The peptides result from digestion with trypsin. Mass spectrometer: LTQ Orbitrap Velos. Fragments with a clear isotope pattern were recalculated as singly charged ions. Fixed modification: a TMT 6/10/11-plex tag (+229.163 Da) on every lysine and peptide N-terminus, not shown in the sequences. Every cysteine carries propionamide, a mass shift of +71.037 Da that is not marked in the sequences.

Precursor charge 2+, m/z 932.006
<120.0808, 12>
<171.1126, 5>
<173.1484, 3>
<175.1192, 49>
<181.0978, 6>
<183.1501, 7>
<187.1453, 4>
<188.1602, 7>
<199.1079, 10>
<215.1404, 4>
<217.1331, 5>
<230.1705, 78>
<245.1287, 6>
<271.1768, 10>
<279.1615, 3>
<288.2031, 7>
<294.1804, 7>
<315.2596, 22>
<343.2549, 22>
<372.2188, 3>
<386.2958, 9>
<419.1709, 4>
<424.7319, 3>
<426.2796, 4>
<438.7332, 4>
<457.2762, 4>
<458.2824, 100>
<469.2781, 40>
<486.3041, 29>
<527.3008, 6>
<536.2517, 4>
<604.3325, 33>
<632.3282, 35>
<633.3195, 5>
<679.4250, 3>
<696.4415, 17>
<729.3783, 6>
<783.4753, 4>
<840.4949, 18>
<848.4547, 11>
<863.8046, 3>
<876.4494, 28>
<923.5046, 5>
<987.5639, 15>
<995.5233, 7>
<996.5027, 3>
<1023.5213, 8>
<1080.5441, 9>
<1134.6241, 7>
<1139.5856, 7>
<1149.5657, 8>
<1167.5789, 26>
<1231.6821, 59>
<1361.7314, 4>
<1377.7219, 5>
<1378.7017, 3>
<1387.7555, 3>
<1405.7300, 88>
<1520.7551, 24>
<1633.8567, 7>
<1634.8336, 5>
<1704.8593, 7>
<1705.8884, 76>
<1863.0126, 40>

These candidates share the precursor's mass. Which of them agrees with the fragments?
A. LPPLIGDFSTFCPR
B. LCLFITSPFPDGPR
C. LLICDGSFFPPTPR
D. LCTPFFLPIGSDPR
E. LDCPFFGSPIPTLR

E, that is, LDCPFFGSPIPTLR. How many b and y ions match? 3 for A, 3 for B, 3 for C, 3 for D and 20 for E.

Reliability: secure, 99%
Peak assignments: b(2) 458.2824, y(12) 1405.7300, intact tag 230.1705, y(11) 1231.6821, y(1) 175.1192, p 1863.0126, y(4)-NH3 469.2781, b(3) 632.3282, a(3) 604.3325, y(4) 486.3041, b(5) 876.4494, b(8) 1167.5789, y(13) 1520.7551, b(1) 343.2549, a(1) 315.2596, y(8) 840.4949, y(6) 696.4415, y(9) 987.5639, F immonium 120.0808, a(5) 848.4547, int. PT 199.1079, y(2)-NH3 271.1768, b(7) 1080.5441, b(6) 1023.5213, b(8)-H2O 1149.5657, a(6) 995.5233, y(10) 1134.6241, y(2) 288.2031, b(4) 729.3783, int. PT-H2O 181.0978, int. PF 245.1287, int. PF-CO 217.1331, int. PT-CO 171.1126, b(10) 1377.7219, y(7) 783.4753, int. TL 215.1404, int. PFFGS 536.2517, int. TL-CO 187.1453